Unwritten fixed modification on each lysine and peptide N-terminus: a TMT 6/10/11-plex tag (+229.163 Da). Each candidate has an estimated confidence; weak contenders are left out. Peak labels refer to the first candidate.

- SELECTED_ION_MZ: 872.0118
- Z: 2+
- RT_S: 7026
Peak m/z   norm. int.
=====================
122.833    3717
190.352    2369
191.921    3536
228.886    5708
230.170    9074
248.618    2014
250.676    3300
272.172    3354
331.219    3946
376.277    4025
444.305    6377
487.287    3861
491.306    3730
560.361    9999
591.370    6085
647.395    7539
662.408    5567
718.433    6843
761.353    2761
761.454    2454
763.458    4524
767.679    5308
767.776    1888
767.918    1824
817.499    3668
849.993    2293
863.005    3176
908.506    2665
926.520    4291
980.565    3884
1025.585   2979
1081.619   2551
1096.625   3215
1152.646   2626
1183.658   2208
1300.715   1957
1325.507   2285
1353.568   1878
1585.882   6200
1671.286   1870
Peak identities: 230.170 -> intact tag, 331.219 -> b1+, 376.277 -> y1+, 444.305 -> b2+, 560.361 -> y3+, 591.370 -> b3+, 647.395 -> y4+, 662.408 -> b4+, 718.433 -> y5+, 763.458 -> b5+, 817.499 -> y6+, 863.005 -> prec-H2O++, 908.506 -> b6-H2O+, 926.520 -> b6+, 980.565 -> y7+, 1025.585 -> b7+, 1081.619 -> y8+, 1096.625 -> b8+, 1152.646 -> y9+, 1183.658 -> b9+
Matches: {"TLFATYVASPSK": "high, 99%"}
Chemical formula: C76[13C]8H133N15[15N]2O22
Monoisotopic mass: 1742.0020 Da
Intensity explained: 60%
Cleavages seen: 10 of 11
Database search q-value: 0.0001

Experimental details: Derived from Lacticaseibacillus rhamnosus. Conditions of this sample: strain: BS-Pro-8 (KCTC 15876BP); material: bacterial vesicles (extracellular vesicles and cell-derived vesicles, pooled); method: TMT 6-plex, nano-LC C18, Orbitrap Exploris 480; tmt channels: extracellular vesicles and cell-derived vesicles. Proteolysis was carried out with trypsin. Precursor fragmentation: HCD.